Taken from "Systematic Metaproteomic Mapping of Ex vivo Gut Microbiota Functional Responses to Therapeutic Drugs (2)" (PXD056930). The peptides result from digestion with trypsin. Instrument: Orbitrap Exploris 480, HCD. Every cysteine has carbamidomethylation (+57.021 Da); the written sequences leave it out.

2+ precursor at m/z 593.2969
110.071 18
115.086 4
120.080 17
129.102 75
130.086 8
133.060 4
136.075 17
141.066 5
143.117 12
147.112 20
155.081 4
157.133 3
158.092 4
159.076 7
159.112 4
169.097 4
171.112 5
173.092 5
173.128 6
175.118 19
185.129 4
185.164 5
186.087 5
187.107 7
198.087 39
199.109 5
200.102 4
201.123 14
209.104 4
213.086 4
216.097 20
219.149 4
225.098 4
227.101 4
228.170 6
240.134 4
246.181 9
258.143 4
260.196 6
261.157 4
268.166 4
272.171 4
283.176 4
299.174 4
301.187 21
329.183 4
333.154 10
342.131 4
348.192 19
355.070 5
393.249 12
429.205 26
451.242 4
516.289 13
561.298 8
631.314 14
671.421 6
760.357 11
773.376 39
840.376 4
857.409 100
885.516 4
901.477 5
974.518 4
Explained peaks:
b2-H2O 141.066
y1-NH3 158.092
b2 159.076
y1 175.118
b3-H2O 198.087
b3 216.097
internal SGL-H2O 240.134
internal SGL 258.143
internal GLP 268.166
a4 301.187
b4 329.183
internal PED 342.131
y8++ 429.205
y5 516.289
y6 631.314
y7 760.357
y8-NH3 840.376
y8 857.409
Best hit: ASGLPEDAQAAR - 99%
PTMs: none; Chemical formula: C48H80N16O19; Matched intensity: 42%; Cleavages seen: 7 of 11